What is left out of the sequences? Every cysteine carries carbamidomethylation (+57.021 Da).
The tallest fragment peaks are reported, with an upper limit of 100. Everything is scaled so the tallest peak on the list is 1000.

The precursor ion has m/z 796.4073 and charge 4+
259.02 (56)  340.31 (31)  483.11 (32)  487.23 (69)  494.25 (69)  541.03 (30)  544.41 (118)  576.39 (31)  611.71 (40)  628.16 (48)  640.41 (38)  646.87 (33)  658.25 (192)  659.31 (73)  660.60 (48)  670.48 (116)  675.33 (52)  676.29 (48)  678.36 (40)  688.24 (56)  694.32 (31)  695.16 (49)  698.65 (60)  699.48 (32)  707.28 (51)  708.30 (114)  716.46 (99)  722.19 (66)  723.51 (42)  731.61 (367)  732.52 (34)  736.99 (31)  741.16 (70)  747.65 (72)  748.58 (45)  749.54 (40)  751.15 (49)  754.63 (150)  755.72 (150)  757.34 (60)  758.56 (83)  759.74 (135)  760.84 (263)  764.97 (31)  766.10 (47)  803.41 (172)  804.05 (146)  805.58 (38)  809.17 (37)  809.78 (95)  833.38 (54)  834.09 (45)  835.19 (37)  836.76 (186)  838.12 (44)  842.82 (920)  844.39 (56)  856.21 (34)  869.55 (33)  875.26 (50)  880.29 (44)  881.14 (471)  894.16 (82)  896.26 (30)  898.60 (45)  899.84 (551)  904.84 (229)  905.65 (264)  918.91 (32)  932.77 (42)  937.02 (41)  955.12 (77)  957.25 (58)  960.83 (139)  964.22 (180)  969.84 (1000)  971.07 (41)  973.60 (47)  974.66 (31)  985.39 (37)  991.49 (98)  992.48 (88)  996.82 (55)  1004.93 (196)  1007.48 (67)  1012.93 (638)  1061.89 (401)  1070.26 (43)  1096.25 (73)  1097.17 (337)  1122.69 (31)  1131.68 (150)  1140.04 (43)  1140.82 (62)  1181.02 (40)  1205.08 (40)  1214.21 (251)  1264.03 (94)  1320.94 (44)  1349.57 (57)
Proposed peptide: LLKHLTVCDAAEEADAAKALASFVNGPIEE
Chance of being right: 0.99
Molecular formula: C139H224N36O47S
Error: +1.1 ppm
Intensity explained: 36%
Backbone bonds with an ion: 11 of 29
Protein's organism: Schizosaccharomyces pombe
Measured neutral mass: 3181.600 Da
Peak identities: 487.23 = y4, 544.41 = y5, 658.25 = y6, 757.34 = y7, 991.49 = y9, 805.58 = b7, 834.09 = b15++, 869.55 = b16++, 1004.93 = b19++, 670.48 = b19+++, 731.61 = b21+++, 760.84 = b22+++, 809.78 = b23+++, 842.82 = b24+++, 899.84 = b26+++, 1012.93 = b29+++, 973.60 = y9-H2O, 904.84 = b17++ or y8, 659.31 = y6 iso1, 974.66 = y9-H2O iso1

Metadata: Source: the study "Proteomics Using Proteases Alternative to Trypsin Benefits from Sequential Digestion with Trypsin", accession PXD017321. Sampled organism(s): Schizosaccharomyces pombe OY26. Instrument used: LTQ Orbitrap Elite. Fragmentation used: CID. Fragment m/z values are accurate only to about 0.5.